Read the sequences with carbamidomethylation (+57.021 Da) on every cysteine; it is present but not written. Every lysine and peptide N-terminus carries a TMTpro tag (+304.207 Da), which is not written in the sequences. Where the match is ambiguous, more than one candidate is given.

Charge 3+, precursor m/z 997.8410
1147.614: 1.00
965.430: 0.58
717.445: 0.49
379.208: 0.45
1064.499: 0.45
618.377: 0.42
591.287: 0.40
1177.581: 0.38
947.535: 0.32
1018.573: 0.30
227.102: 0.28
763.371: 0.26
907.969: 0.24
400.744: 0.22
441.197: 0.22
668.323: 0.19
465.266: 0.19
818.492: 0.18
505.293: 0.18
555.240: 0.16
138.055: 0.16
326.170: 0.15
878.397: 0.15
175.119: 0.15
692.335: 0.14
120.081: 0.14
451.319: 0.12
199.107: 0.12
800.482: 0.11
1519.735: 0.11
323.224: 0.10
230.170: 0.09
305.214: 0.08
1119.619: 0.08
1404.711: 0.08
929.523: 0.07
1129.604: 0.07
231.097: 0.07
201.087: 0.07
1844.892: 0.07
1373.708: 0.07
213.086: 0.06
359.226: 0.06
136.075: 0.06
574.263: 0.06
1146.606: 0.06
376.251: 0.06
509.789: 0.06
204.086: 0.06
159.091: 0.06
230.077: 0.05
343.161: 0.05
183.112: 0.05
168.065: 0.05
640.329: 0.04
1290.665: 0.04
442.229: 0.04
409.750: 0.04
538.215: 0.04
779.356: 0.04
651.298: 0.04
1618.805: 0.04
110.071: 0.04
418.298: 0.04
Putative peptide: AEIVTEAEPEVDNLLVSDATPDGFR (prob. 0.99)
Modified residues: only the fixed ones
Calculated monoisotopic mass: 2990.5045 Da
Error: -1.1 ppm
Matched intensity: 82%
Protein match: Tenascin (TNC, P24821)
Location: 1613-1637
Precursor neutral mass: 2990.501 Da
Peak assignments:
ion	m/z
y1	175.119
y3	379.208
y5	591.287
y6	692.335
y7	763.371
y8	878.397
y9	965.430
y10	1064.499
y11	1177.581
y12	1290.665
y13	1404.711
y14	1519.735
y15	1618.805
y17	1844.892
b1	376.251
b2	505.293
b3	618.377
b4	717.445
b5	818.492
b6	947.535
b7	1018.573
b8	1147.614
b10	1373.708
y5-NH3	574.263
b5-H2O	800.482
b6-H2O	929.523
b8-H2O	1129.604
a8	1119.619
int TP	199.107
int EA	201.087
int PD	213.086
int EP	227.102
int DN	230.077
int TE	231.097
int PEV	326.170
int DNL	343.161
int PEVD	441.197
int VDNL	442.229
int PEVDN	555.240
int PEVDNL	668.323
F immonium	120.081
whole tag	305.214

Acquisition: The biological source of the sample is Homo sapiens. The protease used was trypsin. The measurements used Orbitrap Exploris 480 as the mass spectrometer and HCD for fragmentation.